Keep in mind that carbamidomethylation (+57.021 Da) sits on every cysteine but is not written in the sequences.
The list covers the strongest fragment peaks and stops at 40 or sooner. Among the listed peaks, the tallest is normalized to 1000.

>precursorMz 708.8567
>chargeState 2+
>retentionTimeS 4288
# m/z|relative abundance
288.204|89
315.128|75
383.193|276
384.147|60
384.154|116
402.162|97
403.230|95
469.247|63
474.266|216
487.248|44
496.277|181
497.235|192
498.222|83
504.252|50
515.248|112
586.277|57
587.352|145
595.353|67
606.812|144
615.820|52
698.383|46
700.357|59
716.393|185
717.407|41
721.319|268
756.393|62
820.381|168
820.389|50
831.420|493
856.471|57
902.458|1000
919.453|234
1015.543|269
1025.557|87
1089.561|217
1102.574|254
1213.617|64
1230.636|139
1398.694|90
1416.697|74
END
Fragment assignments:
y2 +LR 288.20
y3 +D 403.23
y4 +A 474.27
y5 +I 587.35
y6 +E 716.39
y7 +D 831.42
y8 +A 902.46
y9 +L 1015.54
y10 +S 1102.57
y11 +Q 1230.64
y11(2+) 615.82
b3 +ADQ 315.13
b4 +S 402.16
b5 +L 515.25
b6 +A 586.28
y6-H2O 698.38
y11-NH3 1213.62
y11-H2O(2+) 606.81
b4-H2O 384.15
b5-H2O 497.24
b5-NH3 498.22
a5 487.25
p 1416.70
Best match: ADQSLADEIADLR - confident, 99%
Mods: none
Molecular formula: C58H97N17O24
Calculated monoisotopic mass: 1415.6892 Da
Explained intensity: 67%
Order not fixed by the main ion series: A1-D2, L12-R13

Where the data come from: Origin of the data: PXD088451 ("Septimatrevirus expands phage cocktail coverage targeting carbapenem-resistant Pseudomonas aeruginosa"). enzyme=trypsin. Instrument used: timsTOF HT.